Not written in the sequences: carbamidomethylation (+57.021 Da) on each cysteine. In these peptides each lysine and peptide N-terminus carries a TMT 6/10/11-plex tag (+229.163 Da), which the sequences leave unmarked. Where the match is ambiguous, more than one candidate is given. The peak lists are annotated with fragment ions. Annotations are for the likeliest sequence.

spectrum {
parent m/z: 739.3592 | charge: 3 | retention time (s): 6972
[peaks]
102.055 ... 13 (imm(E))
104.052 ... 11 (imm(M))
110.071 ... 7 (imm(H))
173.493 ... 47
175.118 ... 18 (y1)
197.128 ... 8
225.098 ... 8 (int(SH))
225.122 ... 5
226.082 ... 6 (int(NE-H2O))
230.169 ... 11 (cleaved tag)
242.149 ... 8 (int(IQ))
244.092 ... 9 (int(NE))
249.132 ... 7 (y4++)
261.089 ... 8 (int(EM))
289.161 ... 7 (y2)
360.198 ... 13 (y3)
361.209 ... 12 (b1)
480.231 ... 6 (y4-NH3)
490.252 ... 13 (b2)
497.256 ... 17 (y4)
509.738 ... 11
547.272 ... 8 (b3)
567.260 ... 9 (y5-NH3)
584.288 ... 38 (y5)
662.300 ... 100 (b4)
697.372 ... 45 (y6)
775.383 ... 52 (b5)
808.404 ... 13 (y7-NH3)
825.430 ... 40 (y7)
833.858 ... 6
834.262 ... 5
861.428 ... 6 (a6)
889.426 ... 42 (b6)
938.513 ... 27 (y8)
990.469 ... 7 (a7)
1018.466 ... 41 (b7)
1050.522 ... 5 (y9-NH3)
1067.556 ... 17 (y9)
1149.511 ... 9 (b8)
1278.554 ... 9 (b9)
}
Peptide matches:
1. MEGDLNEMEIQLSHANR - near certain
Modified residues: only the fixed ones; Precursor mass error: -0.3 ppm; Intensity explained: 89%; Cleavages seen: 16 of 16; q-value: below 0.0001; Order taken from the database: none

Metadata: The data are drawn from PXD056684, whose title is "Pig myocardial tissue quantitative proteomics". The sample derives from Sus scrofa domesticus. Sample conditions: strain: Large White; material: myocardial tissue. The peptides come from proteins digested with trypsin. Instrument and fragmentation method: Orbitrap Fusion, HCD.